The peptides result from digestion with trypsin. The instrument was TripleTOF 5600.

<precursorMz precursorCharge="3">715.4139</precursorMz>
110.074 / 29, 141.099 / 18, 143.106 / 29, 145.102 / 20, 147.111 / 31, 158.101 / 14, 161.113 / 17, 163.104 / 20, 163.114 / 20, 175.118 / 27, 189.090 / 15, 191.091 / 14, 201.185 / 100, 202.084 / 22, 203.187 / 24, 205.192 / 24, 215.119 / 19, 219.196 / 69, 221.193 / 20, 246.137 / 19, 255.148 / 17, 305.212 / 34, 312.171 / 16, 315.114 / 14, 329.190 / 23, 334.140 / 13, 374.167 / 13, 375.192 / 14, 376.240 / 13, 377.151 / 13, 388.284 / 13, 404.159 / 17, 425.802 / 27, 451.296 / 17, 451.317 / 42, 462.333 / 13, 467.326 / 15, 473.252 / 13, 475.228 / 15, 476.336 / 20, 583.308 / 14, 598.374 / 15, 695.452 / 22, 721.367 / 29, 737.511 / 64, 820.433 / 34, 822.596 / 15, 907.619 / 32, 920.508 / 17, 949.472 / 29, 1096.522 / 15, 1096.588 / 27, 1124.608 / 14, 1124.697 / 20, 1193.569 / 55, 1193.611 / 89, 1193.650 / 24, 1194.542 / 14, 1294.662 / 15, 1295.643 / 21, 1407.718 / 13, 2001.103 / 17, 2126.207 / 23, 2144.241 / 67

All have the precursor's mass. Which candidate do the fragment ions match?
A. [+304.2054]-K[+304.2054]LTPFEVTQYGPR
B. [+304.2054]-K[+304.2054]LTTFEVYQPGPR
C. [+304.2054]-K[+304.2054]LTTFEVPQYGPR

Selected: A, [+304.2054]-K[+304.2054]LTPFEVTQYGPR.

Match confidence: 0.99
Assignments: y1+ at 175.118 | y3+ at 329.190 | y6+ at 721.367 | y7+ at 820.433 | y8+ at 949.472 | y9+ at 1096.522 | y10+ at 1193.611 | y11+ at 1294.662 | y12+ at 1407.718 | b1+ at 737.511 | b2++ at 425.802 | y2-NH3+ at 255.148 | y3-NH3+ at 312.171 | y4-NH3+ at 475.228 | b3-H2O++ at 467.326 | a2+ at 822.596 | precursor+ at 2144.241 | intact tag at 305.212